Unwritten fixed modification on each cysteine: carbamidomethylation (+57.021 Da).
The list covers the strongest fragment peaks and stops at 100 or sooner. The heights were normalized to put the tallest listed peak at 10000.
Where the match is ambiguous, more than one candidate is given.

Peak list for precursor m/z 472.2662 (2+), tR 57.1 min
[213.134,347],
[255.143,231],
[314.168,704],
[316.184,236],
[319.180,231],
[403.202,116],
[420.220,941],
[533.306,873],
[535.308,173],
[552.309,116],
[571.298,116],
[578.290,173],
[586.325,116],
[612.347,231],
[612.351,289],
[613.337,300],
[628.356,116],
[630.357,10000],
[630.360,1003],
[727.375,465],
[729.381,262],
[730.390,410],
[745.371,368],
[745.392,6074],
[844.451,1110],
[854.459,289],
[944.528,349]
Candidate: VVDPLTGSR (99%)
Modified residues: none
Backbone bonds with an ion: 5 of 8
Species: Xenopus laevis
Neutral mass: 942.518 Da
Peak assignments:
b3	314.168
y4	420.220
y5	533.306
y6-H2O	612.347
y6-NH3	613.337
y6	630.357
y7-H2O	727.375
y7	745.392
y8	844.451

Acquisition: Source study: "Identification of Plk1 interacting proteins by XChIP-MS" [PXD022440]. Taxon: Xenopus laevis. The sample: material: chromatin immunoprecipitate from sperm nuclei replicated in egg extract; extract: formaldehyde cross-linked chromatin immunoprecipitation, in-gel tryptic digest. The digesting enzyme was trypsin. Measurements were performed with TripleTOF 4600 as the instrument.